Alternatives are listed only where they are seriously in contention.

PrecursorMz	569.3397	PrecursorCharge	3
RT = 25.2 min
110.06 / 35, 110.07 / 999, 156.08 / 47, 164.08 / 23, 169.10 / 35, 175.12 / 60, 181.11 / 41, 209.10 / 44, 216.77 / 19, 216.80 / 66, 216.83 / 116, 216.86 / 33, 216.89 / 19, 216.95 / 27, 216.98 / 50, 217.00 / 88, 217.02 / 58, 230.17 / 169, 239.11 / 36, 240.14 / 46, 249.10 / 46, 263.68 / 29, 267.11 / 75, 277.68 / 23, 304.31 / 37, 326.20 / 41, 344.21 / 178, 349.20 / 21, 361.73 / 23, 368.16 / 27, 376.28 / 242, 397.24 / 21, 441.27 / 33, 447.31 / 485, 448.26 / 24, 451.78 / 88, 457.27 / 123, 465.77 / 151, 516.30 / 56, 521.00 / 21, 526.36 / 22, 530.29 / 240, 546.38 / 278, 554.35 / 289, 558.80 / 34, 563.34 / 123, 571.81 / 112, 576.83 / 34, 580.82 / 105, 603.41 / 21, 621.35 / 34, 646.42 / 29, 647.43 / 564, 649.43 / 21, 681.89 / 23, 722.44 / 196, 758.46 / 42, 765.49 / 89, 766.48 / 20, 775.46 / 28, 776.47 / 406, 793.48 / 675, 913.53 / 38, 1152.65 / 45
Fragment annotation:
m/z 110.07: immonium H
m/z 169.10: internal-PA
m/z 181.11: internal-AH-CO
m/z 209.10: internal-AH
m/z 230.17: whole tag
m/z 239.11: internal-HE-CO
m/z 240.14: internal-PAA
m/z 249.10: internal-HE-H2O
m/z 267.11: internal-HE
m/z 344.21: b(1)
m/z 368.16: internal-HET
m/z 376.28: y(1)
m/z 441.27: b(2)
m/z 447.31: y(2)
m/z 448.26: y(6)-H2O++
m/z 457.27: y(6)++
m/z 465.77: b(7)++
m/z 526.36: a(3)
m/z 530.29: b(8)++
m/z 546.38: y(3)
m/z 554.35: b(3)
m/z 563.34: precursor-H2O+++
m/z 571.81: b(9)-H2O++
m/z 576.83: y(9)++
m/z 580.82: b(9)++
m/z 621.35: b(10)-H2O++
m/z 647.43: y(4)
m/z 681.89: y(11)++
m/z 722.44: b(5)
m/z 758.46: y(5)-H2O
m/z 776.47: y(5)
m/z 793.48: b(6)
m/z 913.53: y(6)
m/z 1152.65: y(9)
Interpretation: (+229.16)-NPLPAAHETVAK(+229.16) (confidence 99%)
Modified residues: a TMT 6/10/11-plex tag on the N-terminus and a TMT 6/10/11-plex tag on K12 | Chemical formula: C71[13C]8H130N18[15N]2O21 | Explained intensity: 83% | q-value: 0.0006 | Source protein: Hemopexin (Hpx, P20059) | Location: 24-35 | Organism: Rattus norvegicus | Order not fixed by the main ion series: P4-A5

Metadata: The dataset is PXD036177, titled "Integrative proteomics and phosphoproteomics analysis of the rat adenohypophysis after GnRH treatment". The sample was prepared from Rattus norvegicus. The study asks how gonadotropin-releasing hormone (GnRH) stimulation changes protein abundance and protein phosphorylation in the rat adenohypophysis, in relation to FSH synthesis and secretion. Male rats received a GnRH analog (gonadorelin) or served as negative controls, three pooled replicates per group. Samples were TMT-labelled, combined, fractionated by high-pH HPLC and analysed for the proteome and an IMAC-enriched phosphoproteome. Sample details: material: adenohypophysis; multiplexed conditions: negative control and GnRH (gonadorelin) treated. Enzyme used for proteolysis: trypsin. These are HCD spectra acquired on Q Exactive HF.